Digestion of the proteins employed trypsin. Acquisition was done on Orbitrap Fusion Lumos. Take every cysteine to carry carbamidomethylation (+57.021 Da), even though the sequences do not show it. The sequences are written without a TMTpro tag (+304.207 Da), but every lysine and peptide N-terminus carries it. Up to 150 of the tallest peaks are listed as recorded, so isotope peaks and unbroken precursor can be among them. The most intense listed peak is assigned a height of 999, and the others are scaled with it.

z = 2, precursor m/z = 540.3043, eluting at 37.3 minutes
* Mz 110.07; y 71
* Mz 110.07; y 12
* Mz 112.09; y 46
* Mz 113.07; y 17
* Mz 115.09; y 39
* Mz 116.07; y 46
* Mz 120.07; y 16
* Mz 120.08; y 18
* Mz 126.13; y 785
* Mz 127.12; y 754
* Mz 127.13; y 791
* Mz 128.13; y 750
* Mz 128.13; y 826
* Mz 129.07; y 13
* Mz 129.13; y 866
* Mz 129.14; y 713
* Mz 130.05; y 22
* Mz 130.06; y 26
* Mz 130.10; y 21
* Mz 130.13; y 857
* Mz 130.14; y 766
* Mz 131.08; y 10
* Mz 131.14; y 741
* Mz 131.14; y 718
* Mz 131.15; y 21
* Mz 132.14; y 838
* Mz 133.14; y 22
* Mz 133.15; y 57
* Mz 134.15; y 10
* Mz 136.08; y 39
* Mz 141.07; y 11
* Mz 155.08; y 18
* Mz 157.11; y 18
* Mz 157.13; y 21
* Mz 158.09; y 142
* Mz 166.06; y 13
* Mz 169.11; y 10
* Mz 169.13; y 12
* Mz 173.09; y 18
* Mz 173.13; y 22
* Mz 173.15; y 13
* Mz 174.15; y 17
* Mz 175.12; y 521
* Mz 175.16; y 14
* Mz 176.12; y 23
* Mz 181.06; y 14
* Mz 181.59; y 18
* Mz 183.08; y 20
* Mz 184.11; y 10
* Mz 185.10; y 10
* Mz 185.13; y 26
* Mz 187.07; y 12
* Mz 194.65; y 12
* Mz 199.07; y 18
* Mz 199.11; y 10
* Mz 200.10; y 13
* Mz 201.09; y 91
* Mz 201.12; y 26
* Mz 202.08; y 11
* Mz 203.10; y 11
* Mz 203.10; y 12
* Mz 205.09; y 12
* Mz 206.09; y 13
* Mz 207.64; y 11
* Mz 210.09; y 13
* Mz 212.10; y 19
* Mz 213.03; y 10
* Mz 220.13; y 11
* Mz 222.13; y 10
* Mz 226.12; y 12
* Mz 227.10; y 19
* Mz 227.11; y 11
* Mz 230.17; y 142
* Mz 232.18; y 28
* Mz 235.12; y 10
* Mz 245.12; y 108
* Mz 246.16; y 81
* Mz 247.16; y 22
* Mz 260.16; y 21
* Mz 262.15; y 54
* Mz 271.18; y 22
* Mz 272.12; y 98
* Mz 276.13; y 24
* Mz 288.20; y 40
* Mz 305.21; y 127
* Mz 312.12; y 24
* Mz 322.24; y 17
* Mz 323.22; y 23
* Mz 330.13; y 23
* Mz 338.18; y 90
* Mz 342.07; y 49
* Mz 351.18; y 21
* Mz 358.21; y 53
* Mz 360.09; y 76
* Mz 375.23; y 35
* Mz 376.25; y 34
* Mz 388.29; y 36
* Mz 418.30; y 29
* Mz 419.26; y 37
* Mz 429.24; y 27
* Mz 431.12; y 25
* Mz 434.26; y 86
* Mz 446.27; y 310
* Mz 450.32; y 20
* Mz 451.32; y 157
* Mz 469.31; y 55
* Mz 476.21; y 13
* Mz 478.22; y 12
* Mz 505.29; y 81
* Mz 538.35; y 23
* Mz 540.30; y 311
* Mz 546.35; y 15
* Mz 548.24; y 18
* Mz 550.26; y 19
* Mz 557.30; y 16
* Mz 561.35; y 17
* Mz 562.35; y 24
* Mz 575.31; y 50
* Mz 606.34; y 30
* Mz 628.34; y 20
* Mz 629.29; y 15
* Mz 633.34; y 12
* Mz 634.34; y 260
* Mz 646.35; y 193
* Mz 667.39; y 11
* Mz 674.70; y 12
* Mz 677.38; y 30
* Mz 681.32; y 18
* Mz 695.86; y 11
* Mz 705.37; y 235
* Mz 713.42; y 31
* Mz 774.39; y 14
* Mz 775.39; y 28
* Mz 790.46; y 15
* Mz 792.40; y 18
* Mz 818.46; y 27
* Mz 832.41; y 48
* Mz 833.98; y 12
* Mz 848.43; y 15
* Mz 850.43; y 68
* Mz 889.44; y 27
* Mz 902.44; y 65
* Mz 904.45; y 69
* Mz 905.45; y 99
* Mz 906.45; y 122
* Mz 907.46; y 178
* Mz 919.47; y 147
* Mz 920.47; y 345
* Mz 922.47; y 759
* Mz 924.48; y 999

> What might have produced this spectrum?
EAEALSR (98%)

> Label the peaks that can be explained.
[(129.13, "tag reporter"), (130.13, "tag reporter"), (132.14, "tag reporter"), (128.13, "tag reporter"), (127.13, "tag reporter"), (126.13, "tag reporter"), (130.14, "tag reporter"), (127.12, "tag reporter"), (128.13, "tag reporter"), (131.14, "tag reporter"), (131.14, "tag reporter"), (129.14, "tag reporter"), (175.12, "y1"), (540.30, "precursor++"), (446.27, "y4"), (634.34, "b3"), (705.37, "b4"), (646.35, "y6"), (158.09, "y1-NH3"), (305.21, "intact tag"), (245.12, "y2-NH3"), (272.12, "int(AEA)"), (434.26, "b1"), (505.29, "b2"), (133.15, "tag reporter"), (262.15, "y2"), (358.21, "y3-NH3"), (575.31, "y5"), (112.09, "imm. R-NH3"), (375.23, "y3"), (677.38, "a4"), (606.34, "a3"), (429.24, "y4-NH3"), (818.46, "b5"), (176.12, "y1 M+1"), (133.14, "tag reporter"), (131.15, "tag reporter"), (628.34, "y6-H2O"), (157.11, "y1-H2O"), (557.30, "y5-H2O"), (790.46, "a5"), (134.15, "tag reporter")]

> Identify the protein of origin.
Partner of Y14 and mago (Pym1, Q8CHP5), residues 104 to 110.

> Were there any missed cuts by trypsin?
Missed cleavages: none.

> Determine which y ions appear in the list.
y1, y2, y3, y4, y5 and y6.